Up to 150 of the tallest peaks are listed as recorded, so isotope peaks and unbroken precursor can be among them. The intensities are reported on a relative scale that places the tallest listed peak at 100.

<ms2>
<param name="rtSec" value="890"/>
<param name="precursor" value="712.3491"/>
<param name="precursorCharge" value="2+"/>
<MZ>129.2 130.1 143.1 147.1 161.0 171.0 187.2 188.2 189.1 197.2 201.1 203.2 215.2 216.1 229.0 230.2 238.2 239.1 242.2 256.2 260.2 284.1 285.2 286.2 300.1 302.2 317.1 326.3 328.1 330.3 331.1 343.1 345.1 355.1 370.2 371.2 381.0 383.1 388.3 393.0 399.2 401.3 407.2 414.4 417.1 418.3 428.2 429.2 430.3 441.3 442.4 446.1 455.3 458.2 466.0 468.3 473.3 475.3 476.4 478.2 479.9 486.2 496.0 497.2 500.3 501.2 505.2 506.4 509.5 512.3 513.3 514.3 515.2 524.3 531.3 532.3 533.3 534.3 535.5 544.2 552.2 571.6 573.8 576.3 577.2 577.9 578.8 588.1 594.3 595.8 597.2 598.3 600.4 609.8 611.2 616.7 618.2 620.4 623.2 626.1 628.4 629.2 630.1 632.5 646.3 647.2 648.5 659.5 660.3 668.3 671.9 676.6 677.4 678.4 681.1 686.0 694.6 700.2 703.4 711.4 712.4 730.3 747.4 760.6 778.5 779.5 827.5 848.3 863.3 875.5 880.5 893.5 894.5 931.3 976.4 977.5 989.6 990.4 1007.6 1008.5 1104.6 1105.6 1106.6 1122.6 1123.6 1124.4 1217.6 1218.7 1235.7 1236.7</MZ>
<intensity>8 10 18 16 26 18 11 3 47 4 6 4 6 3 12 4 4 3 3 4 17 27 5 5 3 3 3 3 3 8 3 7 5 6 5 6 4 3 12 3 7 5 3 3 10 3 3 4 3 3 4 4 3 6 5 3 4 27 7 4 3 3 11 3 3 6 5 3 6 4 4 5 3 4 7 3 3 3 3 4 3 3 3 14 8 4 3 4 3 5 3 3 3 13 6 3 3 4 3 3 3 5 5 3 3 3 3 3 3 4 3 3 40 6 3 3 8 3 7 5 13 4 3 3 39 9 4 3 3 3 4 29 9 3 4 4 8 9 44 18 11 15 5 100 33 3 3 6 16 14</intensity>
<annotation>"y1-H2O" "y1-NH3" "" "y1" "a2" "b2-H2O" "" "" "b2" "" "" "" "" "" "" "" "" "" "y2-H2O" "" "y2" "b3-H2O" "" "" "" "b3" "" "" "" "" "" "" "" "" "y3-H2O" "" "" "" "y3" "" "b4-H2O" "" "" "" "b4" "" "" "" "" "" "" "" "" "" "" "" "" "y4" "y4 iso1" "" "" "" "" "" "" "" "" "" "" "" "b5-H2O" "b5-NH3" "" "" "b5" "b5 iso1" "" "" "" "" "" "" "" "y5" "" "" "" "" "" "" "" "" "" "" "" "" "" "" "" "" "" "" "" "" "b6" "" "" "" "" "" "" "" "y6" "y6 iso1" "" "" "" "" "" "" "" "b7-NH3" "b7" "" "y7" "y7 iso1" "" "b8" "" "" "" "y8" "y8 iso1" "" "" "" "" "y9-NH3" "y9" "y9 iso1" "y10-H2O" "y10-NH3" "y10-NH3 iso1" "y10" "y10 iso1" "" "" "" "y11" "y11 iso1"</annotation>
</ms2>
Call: STIDNDTTTSQIK
Probability: 99%
Elemental formula: C57H98N16O26 | Monoisotopic mass: 1422.6838 Da | Bonds covered: 11 of 12 | Protein match: cellulase (Ccel_1245, B8I0M6) | Protein's organism: Ruminiclostridium cellulolyticum | Observed mass: 1422.684 Da | Residues whose order the peaks leave open: S1-T2

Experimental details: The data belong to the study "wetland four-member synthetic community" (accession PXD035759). Sample conditions: organism: Ruminiclostridium cellulolyticum + Desulfovibrio vulgaris + Methanospirillum hungatei + Methanosaeta concilii; strain: H10 + Hildenborough + JF-1 + GP6; material: cells (quad-culture cell pellet); medium: modified VM medium with 10 g/L cellulose. The digest was prepared with trypsin. These are HCD spectra acquired on LTQ Orbitrap Elite. Fragments were measured at unit resolution, so match them within 0.5 m/z.